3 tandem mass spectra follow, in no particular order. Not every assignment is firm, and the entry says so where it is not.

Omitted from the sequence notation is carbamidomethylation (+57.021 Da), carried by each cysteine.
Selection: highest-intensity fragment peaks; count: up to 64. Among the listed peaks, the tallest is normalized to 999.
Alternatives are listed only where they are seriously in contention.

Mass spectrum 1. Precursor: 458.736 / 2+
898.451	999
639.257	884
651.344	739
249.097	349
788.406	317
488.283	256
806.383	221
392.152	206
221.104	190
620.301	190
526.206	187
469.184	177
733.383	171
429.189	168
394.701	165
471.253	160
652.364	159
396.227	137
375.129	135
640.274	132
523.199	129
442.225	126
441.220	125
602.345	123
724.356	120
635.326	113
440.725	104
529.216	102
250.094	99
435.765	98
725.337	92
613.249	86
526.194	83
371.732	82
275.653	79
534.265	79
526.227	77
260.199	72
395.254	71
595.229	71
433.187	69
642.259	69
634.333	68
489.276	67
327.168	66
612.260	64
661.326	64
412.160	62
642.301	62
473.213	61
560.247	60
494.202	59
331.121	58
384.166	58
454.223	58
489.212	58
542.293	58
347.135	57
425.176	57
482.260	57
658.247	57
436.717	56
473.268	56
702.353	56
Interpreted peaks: 260.20 (y2 +LK), 488.28 (y5 +GGN), 651.34 (y6 +Y), 788.41 (y7 +H), 394.70 (y7^2+), 429.19 (b3 +QHY), 471.25 (y5-NH3), 249.10 (b2-NH3), 412.16 (b3-NH3), 469.18 (b4-NH3), 526.21 (b5-NH3), 639.26 (b6-H2O)
Assignment: QHYGGNLK (very high, 98%)
Formula: C40H61N13O12
Backbone bonds with an ion: 4 of 7
Measured neutral mass: 915.457 Da

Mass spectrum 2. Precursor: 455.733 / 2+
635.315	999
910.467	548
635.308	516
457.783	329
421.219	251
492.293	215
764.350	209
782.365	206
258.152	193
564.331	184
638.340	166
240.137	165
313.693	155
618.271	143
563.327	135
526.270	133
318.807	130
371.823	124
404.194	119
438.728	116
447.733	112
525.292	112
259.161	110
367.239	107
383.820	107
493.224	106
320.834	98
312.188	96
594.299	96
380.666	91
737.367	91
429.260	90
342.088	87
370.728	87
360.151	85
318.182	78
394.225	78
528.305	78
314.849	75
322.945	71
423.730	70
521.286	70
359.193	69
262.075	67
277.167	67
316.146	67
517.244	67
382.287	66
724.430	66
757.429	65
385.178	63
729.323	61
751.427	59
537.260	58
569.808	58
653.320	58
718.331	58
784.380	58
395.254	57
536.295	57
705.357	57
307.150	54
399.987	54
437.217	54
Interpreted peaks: 653.32 (y5), 258.15 (b2 +TR), 421.22 (b3 +Y), 635.32 (b5 +VD), 764.35 (b6 +E), 635.31 (y5-H2O), 404.19 (b3-NH3), 910.47 (p)
Assignment: TRYVDEK (moderate, 80%)
Measured neutral mass: 909.451 Da

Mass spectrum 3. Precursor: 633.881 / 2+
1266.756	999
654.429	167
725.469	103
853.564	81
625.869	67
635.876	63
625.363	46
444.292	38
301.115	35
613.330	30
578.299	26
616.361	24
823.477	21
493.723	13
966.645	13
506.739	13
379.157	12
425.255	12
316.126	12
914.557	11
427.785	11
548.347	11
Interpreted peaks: 444.29 (y4), 654.43 (y6 +PI), 725.47 (y7 +A), 853.56 (y8 +K), 966.65 (y9 +L), 548.35 (y10^2+ +E), 301.12 (b3 +NGE), 613.33 (b6 +LKA), 625.36 (p-NH3^2+), 1266.76 (p), 625.87 (p-NH3^2+ isotope)
Assignment: NGELKAPIVIGR (very high, 99%)
Formula: C56H99N17O16
Backbone bonds with an ion: 6 of 11
Measured neutral mass: 1265.747 Da

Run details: Sample source (organism): Brucella abortus. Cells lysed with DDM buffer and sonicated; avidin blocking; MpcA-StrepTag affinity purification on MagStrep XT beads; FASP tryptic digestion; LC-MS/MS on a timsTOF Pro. The sample: material: cell lysate; extract: Strep-tag affinity pull-down of MpcA (MagStrep XT beads). The proteins underwent trypsin digestion. Source instrument: timsTOF Pro.